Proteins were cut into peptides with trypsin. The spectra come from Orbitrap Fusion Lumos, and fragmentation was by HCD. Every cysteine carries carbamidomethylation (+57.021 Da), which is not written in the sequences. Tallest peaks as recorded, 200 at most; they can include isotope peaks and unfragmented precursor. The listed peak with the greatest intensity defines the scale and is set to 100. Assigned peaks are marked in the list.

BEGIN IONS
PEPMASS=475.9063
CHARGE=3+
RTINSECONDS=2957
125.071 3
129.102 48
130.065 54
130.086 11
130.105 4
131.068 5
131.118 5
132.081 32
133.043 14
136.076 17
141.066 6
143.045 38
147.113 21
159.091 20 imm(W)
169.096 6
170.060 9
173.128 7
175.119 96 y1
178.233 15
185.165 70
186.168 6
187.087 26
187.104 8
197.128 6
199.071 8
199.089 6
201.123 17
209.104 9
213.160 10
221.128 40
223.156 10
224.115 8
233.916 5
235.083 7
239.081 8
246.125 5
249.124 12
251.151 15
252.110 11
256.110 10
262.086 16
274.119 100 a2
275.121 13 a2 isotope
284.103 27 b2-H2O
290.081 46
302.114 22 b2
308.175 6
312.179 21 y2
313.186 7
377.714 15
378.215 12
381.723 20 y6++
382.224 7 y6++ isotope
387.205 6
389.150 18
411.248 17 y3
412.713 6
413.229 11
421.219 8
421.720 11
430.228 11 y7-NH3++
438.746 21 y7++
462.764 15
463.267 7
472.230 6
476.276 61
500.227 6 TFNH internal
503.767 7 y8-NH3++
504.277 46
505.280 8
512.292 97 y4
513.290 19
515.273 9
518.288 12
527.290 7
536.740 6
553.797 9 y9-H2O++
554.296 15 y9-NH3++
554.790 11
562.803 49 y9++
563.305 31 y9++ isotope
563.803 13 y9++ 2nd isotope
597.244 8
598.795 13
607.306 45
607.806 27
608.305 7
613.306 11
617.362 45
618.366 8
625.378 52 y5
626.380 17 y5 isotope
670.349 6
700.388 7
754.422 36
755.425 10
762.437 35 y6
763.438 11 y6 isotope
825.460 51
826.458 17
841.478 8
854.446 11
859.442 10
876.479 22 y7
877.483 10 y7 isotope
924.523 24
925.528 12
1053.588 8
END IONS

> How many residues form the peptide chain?
Residues: 11.

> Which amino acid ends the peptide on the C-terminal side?
Arginine, written R.

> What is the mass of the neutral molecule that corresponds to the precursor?
1424.697 Da, found by subtracting 1.00728 from the m/z and multiplying the difference by 3.

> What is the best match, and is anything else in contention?
DWTFNHLTVHR
ID confidence: 99%
Close rivals: none in contention
Likely also present: VICEVAHITLDR (3+), giving 213.160 is b2; 504.277 is y4; 617.362 is y5; 754.422 is y6; 825.460 is y7; 924.523 is y8